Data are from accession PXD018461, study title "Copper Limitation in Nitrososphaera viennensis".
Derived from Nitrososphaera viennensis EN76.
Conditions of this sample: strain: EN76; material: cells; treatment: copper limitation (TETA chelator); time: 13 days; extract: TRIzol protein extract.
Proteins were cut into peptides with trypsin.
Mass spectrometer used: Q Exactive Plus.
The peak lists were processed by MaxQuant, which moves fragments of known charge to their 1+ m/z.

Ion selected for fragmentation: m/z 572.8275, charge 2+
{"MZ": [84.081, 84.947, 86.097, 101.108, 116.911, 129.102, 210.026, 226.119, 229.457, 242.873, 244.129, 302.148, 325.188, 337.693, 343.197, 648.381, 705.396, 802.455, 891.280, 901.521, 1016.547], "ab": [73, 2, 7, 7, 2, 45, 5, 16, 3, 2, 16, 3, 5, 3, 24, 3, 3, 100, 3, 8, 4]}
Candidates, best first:
#1 KDVPGFIVNR: very strong
Modified residues: none
Molecular formula: C52H85N15O14
Precursor error: +0.4 ppm
Matched intensity: 81%
Cleavages seen: 5 of 9
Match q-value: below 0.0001
Source protein: Hydroxyacyl-CoA dehydrogenase (NVIE_010920, A0A060HP25)
Protein's organism: Nitrososphaera viennensis
Neutral mass: 1143.640 Da
What each peak is: {"y7": 802.455, "imm. K-17": 84.081, "b3": 343.197, "b2-18": 226.119, "b2": 244.129, "y8": 901.521, "imm. L/I": 86.097, "a1": 101.108, "b3-18": 325.188, "y9": 1016.547, "y6": 705.396, "y5": 648.381, "internal PGF": 302.148}